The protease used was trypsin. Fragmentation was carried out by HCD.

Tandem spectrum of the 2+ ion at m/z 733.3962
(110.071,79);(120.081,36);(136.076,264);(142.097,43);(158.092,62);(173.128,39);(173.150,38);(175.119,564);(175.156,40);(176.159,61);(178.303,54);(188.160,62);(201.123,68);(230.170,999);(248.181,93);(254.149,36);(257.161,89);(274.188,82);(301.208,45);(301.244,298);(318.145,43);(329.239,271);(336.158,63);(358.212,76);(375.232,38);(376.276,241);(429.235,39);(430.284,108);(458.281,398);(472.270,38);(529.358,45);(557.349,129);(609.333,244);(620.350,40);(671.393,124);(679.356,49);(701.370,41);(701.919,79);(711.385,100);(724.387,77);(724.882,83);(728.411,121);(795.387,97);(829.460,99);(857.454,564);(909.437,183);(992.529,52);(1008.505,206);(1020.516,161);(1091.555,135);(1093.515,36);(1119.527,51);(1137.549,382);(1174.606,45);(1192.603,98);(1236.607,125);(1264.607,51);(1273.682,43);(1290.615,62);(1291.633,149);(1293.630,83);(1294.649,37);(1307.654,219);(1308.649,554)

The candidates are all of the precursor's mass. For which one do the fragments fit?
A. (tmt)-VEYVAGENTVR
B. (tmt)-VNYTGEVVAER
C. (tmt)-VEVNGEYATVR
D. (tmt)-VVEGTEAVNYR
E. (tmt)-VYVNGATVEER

(tmt)-VEVNGEYATVR, choice C. Matched ions (b and y): 9 for A, 4 for B, 17 for C, 5 for D and 3 for E.

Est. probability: 99%
What each peak is:
- 136.076: Imm-Y
- 158.092: y1-NH3
- 173.128: int TV-CO
- 175.119: y1
- 201.123: int TV
- 230.170: whole tag
- 257.161: y2-NH3
- 274.188: y2
- 301.244: a1
- 329.239: b1
- 358.212: y3-NH3
- 375.232: y3
- 430.284: a2
- 458.281: b2
- 529.358: a3
- 557.349: b3
- 609.333: y5
- 671.393: b4
- 711.385: b5-NH3
- 724.387: prec-H2O²⁺
- 724.882: prec-NH3²⁺
- 728.411: b5
- 795.387: y7
- 829.460: a6
- 857.454: b6
- 909.437: y8
- 1008.505: y9
- 1020.516: b7
- 1091.555: b8
- 1119.527: y10-H2O
- 1137.549: y10
- 1174.606: b9-H2O
- 1192.603: b9